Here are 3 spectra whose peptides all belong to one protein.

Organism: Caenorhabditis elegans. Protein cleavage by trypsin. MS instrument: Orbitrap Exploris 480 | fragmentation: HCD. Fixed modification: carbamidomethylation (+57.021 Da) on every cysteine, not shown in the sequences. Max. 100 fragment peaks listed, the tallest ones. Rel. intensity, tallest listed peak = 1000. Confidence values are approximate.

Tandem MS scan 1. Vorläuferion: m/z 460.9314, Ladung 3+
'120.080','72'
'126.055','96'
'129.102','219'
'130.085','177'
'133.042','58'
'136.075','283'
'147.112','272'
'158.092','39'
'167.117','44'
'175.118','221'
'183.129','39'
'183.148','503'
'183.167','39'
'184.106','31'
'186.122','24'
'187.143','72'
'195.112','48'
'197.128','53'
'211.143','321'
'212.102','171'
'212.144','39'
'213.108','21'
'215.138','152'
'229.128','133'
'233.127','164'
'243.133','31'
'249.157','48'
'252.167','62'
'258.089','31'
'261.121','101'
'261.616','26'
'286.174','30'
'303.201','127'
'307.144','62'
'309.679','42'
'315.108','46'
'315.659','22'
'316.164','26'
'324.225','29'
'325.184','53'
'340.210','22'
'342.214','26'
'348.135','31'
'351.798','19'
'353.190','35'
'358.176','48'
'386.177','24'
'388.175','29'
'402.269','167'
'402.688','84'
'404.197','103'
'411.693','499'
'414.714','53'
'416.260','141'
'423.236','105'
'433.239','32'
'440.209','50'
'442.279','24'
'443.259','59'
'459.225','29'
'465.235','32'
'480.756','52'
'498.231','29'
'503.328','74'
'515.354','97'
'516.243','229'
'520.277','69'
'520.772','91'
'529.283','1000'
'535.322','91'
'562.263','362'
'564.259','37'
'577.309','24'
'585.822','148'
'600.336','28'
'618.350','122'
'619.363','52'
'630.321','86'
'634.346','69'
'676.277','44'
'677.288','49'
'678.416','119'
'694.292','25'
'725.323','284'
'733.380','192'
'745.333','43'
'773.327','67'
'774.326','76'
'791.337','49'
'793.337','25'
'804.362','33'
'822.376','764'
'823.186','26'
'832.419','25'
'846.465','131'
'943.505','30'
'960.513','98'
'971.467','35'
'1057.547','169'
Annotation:
mz,ion
529.283,y(9)^2
183.148,a(2)
211.143,b(2)
147.112,y(1)
129.102,y(1)-H2O
733.380,y(6)
130.085,y(1)-NH3
1057.547,y(9)
585.822,y(10)^2
846.465,y(7)
618.350,y(5)
423.236,y(11)^3
960.513,y(8)
520.772,y(9)-NH3^2
535.322,b(5)
503.328,y(4)
520.277,y(9)-H2O^2
634.346,y(11)^2
252.167,y(4)^2
325.184,int. LPN
480.756,y(8)^2
440.209,int. PNLD
309.679,y(5)^2
212.144,b(2) iso1
353.190,y(9)^3
324.225,b(3)
600.336,y(5)-H2O
577.309,y(10)-NH3^2
Suggested sequence: LPLPNLDDTVRK
How sure: 0.99

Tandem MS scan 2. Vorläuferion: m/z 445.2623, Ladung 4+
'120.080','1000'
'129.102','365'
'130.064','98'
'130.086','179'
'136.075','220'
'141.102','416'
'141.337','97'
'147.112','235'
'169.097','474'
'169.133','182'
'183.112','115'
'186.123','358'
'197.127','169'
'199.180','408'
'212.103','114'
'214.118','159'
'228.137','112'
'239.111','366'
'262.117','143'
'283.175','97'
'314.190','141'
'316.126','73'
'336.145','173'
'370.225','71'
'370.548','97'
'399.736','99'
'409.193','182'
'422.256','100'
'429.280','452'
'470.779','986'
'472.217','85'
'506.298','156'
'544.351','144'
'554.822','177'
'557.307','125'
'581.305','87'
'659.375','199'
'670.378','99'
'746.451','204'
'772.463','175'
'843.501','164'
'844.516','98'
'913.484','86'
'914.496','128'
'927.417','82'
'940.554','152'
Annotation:
mz,ion
470.779,y(8)^2
129.102,y(1)-H2O
147.112,y(1)
659.375,y(5)
130.086,y(1)-NH3
554.822,y(10)^2
772.463,y(6)
843.501,y(7)
506.298,y(9)^2
940.554,y(8)
544.351,y(4)
314.190,y(8)^3
557.307,b(4)
422.256,y(7)^2
370.225,y(10)^3
Suggested sequence: LKWEIPAPALDQIRK
How sure: 0.99

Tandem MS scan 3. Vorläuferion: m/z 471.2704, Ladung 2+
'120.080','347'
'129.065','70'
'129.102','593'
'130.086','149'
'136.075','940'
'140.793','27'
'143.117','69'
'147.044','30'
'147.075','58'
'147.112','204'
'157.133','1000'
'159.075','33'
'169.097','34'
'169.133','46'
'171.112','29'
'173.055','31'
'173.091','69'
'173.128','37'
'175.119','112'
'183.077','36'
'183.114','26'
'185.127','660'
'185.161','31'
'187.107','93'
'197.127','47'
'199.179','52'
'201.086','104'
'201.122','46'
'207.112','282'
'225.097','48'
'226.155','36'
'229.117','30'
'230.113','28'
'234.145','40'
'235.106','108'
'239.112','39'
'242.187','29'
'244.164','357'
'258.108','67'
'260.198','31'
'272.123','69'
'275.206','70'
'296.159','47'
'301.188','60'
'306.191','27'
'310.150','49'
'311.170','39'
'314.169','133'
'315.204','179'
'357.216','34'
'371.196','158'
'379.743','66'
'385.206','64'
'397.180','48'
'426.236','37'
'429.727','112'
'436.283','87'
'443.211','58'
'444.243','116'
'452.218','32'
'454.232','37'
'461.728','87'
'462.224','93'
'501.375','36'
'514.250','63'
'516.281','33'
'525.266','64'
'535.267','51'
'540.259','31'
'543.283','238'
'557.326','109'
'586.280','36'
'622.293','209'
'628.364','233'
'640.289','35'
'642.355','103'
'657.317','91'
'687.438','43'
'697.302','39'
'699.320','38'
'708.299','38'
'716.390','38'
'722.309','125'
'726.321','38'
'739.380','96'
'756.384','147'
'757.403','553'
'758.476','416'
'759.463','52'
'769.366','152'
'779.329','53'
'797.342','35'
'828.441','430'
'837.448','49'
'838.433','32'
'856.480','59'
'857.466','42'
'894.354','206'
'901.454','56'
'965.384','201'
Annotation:
mz,ion
157.133,a(2)
185.127,b(2)
129.102,y(1)-H2O
757.403,y(7)
828.441,y(8)
244.164,y(2)
628.364,y(6)
147.112,y(1)
315.204,y(3)
130.086,y(1)-NH3
314.169,b(3)
444.243,y(4)
557.326,y(5)
272.123,int. AEA
385.206,b(4)
443.211,int. EAIE
296.159,b(3)-H2O
426.236,y(4)-H2O
226.155,y(2)-H2O
Suggested sequence: LAEAIEAPK
How sure: 0.99

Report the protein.
carnitine O-palmitoyltransferase (cpt-1, Q9U2F2).

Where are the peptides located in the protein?
LPLPNLDDTVRK (175-186), LKWEIPAPALDQIRK (518-532), LAEAIEAPK (768-776).

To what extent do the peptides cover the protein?
The protein has 779 residues and they cover 36 of them (5%).